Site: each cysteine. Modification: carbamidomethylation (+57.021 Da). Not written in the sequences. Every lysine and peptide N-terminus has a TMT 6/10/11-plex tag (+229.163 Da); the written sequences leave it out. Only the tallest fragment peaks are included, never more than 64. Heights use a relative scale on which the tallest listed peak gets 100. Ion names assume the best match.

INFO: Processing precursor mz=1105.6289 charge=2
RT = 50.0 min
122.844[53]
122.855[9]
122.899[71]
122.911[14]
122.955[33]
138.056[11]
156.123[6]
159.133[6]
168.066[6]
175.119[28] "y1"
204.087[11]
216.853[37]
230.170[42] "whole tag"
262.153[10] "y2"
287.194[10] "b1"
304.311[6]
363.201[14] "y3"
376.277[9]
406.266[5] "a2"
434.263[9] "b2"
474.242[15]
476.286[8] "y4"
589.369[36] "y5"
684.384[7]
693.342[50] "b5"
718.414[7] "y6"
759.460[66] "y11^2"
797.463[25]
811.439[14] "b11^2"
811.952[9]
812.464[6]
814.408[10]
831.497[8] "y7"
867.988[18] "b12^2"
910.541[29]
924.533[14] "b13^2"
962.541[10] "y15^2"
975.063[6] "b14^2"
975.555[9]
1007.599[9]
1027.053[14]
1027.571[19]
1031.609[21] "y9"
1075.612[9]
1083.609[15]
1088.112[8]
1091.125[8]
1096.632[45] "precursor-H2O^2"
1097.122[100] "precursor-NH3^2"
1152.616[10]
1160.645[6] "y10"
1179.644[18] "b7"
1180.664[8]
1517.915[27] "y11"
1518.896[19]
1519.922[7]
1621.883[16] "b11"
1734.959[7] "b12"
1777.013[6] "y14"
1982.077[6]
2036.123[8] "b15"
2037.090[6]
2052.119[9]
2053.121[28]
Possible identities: {"GFGSDKESILELITSR": "99%"}
Modified residues: only the fixed ones | Calculated monoisotopic mass: 2209.2360 Da | Precursor mass error: +3.3 ppm | Share of listed intensity explained: 52% | Bond coverage: 12 of 15 | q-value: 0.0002 | Measured neutral mass: 2209.243 Da

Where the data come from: Source species: Rattus norvegicus. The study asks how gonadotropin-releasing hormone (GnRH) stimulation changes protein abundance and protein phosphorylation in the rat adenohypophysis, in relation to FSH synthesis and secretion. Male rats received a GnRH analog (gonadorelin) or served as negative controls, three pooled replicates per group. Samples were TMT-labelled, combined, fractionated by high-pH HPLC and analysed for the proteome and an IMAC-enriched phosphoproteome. Conditions of this sample: material: adenohypophysis; multiplexed conditions: negative control and GnRH (gonadorelin) treated. The proteins were cleaved with trypsin. Tandem mass spectra were obtained on Q Exactive HF by means of HCD fragmentation.